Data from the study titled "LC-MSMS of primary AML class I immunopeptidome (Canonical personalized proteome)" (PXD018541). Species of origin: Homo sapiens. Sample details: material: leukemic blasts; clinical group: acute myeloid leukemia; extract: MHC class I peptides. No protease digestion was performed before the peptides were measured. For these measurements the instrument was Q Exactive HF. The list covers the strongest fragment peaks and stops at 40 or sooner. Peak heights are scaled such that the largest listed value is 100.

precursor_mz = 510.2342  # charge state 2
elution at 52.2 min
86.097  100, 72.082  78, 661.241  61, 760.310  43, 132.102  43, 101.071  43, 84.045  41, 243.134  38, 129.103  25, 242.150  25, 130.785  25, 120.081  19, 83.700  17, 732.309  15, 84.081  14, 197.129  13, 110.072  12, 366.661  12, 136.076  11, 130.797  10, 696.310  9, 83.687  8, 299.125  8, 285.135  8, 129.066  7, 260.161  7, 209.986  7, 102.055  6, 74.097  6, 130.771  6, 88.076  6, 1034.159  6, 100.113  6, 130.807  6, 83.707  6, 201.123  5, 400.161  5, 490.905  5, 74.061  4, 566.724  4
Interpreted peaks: 132.102 -> y1 +L, 260.161 -> y2 +Q, 285.135 -> b2 +FH, 400.161 -> b3 +D, 661.241 -> b6 +M[+15.9949]GG, 760.310 -> b7 +V, 242.150 -> y2-H2O, 243.134 -> y2-NH3, 696.310 -> b7-CH4SO, 732.309 -> a7, 72.082 -> imm. V, 84.045 -> imm. Q-NH3, 86.097 -> imm. L/I, 101.071 -> imm. Q, 110.072 -> imm. H, 120.081 -> imm. F
Proposed sequence: FHDM[+15.9949]GGVQL
Certainty: 0.99
Modifications: oxidation on M4; Formula: C44H66N12O14S; Theoretical neutral mass: 1018.4542 Da; Precursor mass error: -0.4 ppm; Explained intensity: 71%; Backbone bonds with an ion: 5 of 8; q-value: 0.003; Neutral mass: 1018.454 Da; Residues the ladder does not order: F1-H2, M4-G6